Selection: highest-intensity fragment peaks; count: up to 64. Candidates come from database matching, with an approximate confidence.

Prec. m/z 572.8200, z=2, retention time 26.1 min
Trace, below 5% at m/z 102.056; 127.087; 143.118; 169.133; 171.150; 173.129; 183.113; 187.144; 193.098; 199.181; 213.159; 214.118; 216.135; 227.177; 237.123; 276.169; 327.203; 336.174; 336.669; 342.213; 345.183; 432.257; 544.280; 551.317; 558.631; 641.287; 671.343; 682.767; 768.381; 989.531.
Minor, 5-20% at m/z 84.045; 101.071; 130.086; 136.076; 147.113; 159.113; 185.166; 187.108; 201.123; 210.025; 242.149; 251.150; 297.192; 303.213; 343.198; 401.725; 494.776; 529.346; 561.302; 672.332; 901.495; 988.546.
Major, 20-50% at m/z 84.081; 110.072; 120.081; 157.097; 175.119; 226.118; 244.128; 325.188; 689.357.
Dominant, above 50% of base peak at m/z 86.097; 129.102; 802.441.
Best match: [Carbamyl]-LSVLQEEKR
Estimated confidence: good
Other possibilities: [Carbamyl]-ISVLQEEKR (speculative)
Molecular formula: C48H85N15O17; Theoretical neutral mass: 1143.6248 Da; Matched intensity: 75%; Bonds covered: 8 of 8; Measured neutral mass: 1143.625 Da; Residues the ladder does not order: none
Identified fragments, assuming the first:
| m/z | ion |
|---|---|
| 175.119 | y1 |
| 303.213 | y2 |
| 432.257 | y3 |
| 561.302 | y4 |
| 689.357 | y5 |
| 345.183 | y5++ |
| 802.441 | y6 |
| 401.725 | y6++ |
| 988.546 | y8 |
| 494.776 | y8++ |
| 157.097 | b1 |
| 244.128 | b2 |
| 343.198 | b3 |
| 671.343 | y5-H2O |
| 672.332 | y5-NH3 |
| 336.174 | y5-H2O++ |
| 336.669 | y5-NH3++ |
| 226.118 | b2-H2O |
| 325.188 | b3-H2O |
| 129.102 | a1 |
| 216.135 | a2 |
| 159.113 | int SV-CO |
| 185.166 | int VL-CO |
| 187.108 | int SV |
| 213.159 | int VL |
| 242.149 | int LQ |
| 84.045 | immonium E-H2O |
| 84.081 | immonium K-NH3 |
| 86.097 | immonium L/I |
| 101.071 | immonium Q |
| 102.056 | immonium E |

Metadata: Taxon: Homo sapiens. Experimental condition: material: lung tissue; clinical group: adjacent non-tumor lung; method: label-free LC-MS/MS, Q Exactive, basic reversed-phase fractionation; fraction: bRPLC fraction 07. enzyme=trypsin. Ions fragmented via HCD.